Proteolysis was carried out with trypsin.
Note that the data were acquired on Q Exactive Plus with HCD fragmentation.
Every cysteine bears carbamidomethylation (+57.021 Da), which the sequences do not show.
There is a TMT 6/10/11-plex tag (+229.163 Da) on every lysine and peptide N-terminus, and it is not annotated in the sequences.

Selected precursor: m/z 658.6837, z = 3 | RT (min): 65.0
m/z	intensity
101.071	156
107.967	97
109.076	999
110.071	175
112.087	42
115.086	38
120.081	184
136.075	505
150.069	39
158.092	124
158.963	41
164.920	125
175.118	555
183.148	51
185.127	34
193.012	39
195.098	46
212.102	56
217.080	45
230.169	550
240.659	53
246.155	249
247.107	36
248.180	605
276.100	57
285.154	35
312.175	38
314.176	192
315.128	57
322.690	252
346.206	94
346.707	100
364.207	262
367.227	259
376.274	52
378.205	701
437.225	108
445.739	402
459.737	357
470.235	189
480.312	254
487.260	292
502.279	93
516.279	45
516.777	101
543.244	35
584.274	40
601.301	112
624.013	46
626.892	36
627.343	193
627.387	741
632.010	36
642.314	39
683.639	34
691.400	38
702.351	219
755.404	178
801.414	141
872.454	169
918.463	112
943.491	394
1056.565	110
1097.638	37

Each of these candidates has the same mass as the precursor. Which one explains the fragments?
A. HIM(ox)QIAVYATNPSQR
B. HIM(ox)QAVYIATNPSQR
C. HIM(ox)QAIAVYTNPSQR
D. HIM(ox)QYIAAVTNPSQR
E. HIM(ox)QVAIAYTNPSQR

Select D (HIM(ox)QYIAAVTNPSQR).

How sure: 0.99
Ions assigned:
y1 175.118
y4 487.260
y5 601.301
y6 702.351
y7 801.414
y8 872.454
y9 943.491
y10 1056.565
b1 367.227
b2 480.312
b2++ 240.659
b3 627.343
b3++ 314.176
b4 755.404
b4++ 378.205
b5 918.463
b5++ 459.737
b6++ 516.279
y1-NH3 158.092
y4-NH3 470.235
y5-NH3 584.274
internal-IA 185.127
internal-NP 212.102
internal-M(ox)Q 276.100
Q immonium 101.071
H immonium 110.071
R-NH3 immonium 112.087
Y immonium 136.075
whole tag 230.169